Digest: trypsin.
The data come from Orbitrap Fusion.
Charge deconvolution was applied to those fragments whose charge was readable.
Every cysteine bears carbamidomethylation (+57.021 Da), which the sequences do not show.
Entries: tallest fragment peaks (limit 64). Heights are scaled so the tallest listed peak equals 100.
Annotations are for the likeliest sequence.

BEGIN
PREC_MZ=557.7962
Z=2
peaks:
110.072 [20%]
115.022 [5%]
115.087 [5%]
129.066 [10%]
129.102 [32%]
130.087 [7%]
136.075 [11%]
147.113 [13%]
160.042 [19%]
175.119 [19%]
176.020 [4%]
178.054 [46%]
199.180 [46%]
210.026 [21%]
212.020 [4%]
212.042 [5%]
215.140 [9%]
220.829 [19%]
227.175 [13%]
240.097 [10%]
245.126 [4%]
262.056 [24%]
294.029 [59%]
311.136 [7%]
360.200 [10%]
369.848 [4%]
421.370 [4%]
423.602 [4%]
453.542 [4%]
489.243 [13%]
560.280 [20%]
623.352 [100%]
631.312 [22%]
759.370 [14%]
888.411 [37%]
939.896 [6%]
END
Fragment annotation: 199.180 [a2]; 888.411 [y9]; 631.312 [y7]; 560.280 [y6]; 175.119 [y1]; 759.370 [y8]; 227.175 [b2]; 489.243 [y5]; 360.200 [y4]; 245.126 [y5++]
Suggested sequence: LLEQAAEGGAR
Match probability: 99%
Next best: n/a
Modified residues: none
Formula: C46H79N15O17
Monoisotopic mass: 1113.5778 Da
Precursor error: +0.0 ppm
Bonds covered: 7 of 10
Precursor neutral mass: 1113.578 Da
Order not fixed by the main ion series: G8-A10